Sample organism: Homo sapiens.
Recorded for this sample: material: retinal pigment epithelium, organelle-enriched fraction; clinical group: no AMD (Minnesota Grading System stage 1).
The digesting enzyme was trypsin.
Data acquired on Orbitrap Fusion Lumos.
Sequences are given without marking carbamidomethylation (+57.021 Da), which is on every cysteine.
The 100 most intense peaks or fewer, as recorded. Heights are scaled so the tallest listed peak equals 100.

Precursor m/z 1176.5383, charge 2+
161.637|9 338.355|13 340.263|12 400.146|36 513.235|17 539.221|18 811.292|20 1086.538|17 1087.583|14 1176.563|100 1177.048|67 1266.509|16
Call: DGEQHEDLNEVAKLFNIHED [about even]
Measured neutral mass: 2351.062 Da
Labelled peaks:
400.146 y3
513.235 y4
811.292 b7
1086.538 y9
1266.509 b11